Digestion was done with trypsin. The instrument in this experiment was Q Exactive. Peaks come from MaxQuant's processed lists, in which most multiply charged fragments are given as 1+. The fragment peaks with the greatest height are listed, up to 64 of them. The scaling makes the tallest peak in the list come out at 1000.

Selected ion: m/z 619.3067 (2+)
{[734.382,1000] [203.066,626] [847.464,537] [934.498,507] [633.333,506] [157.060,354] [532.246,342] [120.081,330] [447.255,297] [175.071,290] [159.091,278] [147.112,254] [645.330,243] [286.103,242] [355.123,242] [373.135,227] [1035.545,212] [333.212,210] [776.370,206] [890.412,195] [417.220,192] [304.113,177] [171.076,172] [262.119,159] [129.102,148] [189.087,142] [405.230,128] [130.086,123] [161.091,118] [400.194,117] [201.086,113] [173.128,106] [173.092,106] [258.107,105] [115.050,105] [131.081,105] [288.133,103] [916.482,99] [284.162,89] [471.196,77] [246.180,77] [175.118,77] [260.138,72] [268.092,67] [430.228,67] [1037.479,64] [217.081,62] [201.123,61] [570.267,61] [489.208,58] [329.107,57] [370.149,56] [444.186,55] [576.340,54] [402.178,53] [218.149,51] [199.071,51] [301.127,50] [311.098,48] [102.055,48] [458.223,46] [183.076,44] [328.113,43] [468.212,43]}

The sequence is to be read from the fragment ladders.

Precursor at m/z 619.3067 and 2+, hence neutral mass 1236.599 Da.

y ladder as read from the C-terminus, with water plus a proton (19.018) as the base:
y1 147.112: +128.094 = K
y2 246.180: +99.068 = V
y3 333.212: +87.032 = S
y4 447.255: +114.043 = N
y5 633.333: +186.078 = W
y6 734.382: +101.049 = T
y7 847.464: +113.082 = L/I
y8 934.498: +87.034 = S
y9 1035.545: +101.047 = T
Subtract the last y ion from the whole peptide (MH+): 202.06 = tentatively A + M, or D + S, order unknown

Starting from a proton (1.007), the b series reads from the N-terminus:
b2 203.066: +202.059 = tentatively A + M, or D + S, order unknown
b3 304.113: +101.047 = T

Combined: [202.059 Da]TSLTWNSVK. These steps give only the mass of each gap. Leu and Ile weigh the same, so both are written L.

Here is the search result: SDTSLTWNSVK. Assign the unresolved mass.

SD accounts for the 202.059 gap (calc. 202.059).
Total: 1236.599 Da calculated, 1236.599 Da from the precursor.

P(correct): 0.99
Peak assignments: 734.382 [y(6)], 203.066 [b(2)], 847.464 [y(7)], 934.498 [y(8)], 633.333 [y(5)], 447.255 [y(4)], 175.071 [a(2)], 159.091 [imm(W)], 147.112 [y(1)], 286.103 [b(3)-H2O], 373.135 [b(4)-H2O], 1035.545 [y(9)], 333.212 [y(3)], 304.113 [b(3)], 171.076 [internal-TS-H2O], 129.102 [y(1)-H2O], 189.087 [internal-TS], 130.086 [y(1)-NH3], 161.091 [internal-TS-CO], 173.128 [internal-SL-CO], 288.133 [internal-TW], 916.482 [y(8)-H2O], 246.180 [y(2)], 260.138 [internal-TW-CO], 430.228 [y(4)-NH3], 217.081 [internal-DT], 201.123 [internal-SL], 489.208 [internal-TWNS], 402.178 [internal-TWN], 199.071 [internal-DT-H2O], 301.127 [internal-WN]